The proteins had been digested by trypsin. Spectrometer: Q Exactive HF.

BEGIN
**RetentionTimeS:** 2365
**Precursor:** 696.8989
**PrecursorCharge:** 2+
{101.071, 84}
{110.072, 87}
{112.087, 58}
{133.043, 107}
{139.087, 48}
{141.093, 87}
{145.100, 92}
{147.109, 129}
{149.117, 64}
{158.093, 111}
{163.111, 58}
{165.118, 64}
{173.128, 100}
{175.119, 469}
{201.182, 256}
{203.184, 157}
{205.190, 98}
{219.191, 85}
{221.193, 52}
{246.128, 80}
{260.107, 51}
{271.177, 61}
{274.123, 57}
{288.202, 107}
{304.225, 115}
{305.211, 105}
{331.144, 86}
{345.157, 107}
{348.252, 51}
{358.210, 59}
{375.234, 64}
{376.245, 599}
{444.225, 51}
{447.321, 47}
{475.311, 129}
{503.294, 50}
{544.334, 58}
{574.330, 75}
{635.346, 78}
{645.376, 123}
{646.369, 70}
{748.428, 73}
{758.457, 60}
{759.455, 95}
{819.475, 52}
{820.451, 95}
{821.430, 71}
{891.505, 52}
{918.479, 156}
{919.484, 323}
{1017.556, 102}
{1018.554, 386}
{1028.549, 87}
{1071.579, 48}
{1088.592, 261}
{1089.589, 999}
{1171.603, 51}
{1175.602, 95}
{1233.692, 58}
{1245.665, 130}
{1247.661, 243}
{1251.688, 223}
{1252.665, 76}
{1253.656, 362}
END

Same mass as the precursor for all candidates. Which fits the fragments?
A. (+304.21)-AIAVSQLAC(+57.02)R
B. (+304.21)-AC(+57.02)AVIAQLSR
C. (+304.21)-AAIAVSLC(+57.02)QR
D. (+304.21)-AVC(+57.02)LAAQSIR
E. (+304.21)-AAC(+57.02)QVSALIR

The answer is D, (+304.21)-AVC(+57.02)LAAQSIR. The b and y ions that match come to 3 for A, 8 for B, 3 for C, 15 for D and 4 for E.

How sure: secure
Fragment annotation:
376.245 → b1
175.119 → y1
1018.554 → b7
1088.592 → b8-NH3
918.479 → y8
475.311 → b2
645.376 → y6
158.093 → y1-NH3
133.043 → immonium C(cam)
345.157 → int(C(+57.02)LA)
288.202 → y2
305.211 → intact tag
1017.556 → y9
101.071 → immonium Q
635.346 → b3
574.330 → y5
748.428 → b4
375.234 → y3
271.177 → y2-NH3
758.457 → y7
358.210 → y3-NH3
112.087 → immonium R-NH3
819.475 → b5
444.225 → int(VC(+57.02)LA)
348.252 → a1
503.294 → y4
447.321 → a2